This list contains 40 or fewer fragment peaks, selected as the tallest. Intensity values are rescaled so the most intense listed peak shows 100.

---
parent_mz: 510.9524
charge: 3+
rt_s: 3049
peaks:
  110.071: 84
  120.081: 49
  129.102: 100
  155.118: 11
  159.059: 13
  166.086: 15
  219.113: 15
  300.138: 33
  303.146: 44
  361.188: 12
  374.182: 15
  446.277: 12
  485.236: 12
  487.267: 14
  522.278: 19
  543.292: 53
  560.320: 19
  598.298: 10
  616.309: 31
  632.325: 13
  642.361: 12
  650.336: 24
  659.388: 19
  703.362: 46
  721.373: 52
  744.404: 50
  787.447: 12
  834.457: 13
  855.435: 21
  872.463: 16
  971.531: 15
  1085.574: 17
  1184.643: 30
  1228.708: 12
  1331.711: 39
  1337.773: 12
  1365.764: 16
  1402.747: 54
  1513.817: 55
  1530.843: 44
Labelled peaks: 166.086: y1, 303.146: y2, 374.182: y3, 487.267: y4, 616.309: y5, 744.404: y6, 872.463: y7, 971.531: y8, 1085.574: y9, 543.292: y9²⁺, 1184.643: y10, 1331.711: y11, 1402.747: y12, 446.277: b4, 560.320: b5, 659.388: b6, 787.447: b7, 1228.708: b11, 1365.764: b12, 598.298: y5-H2O, 855.435: y7-NH3, 642.361: b6-NH3, 1337.773: a12, 1530.843: precursor, 219.113: internal AF, 361.188: internal FVN, 110.071: Imm-H, 120.081: Imm-F
Matches:
#1 KAFVNVQKELAHF (confidence 0.99)
Theoretical neutral mass: 1529.8354 Da | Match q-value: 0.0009 | Protein: Ribosomal biogenesis factor (RBIS, Q8N0T1) | Residues: 52-64 | Measured neutral mass: 1529.835 Da | Order not fixed by the main ion series: none

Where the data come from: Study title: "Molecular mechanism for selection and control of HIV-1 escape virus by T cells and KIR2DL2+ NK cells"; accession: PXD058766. Species listed for the study: Homo sapiens and Human immunodeficiency virus 1. Note that the peptides were measured with no protease digestion. Spectrometer: Q Exactive HF.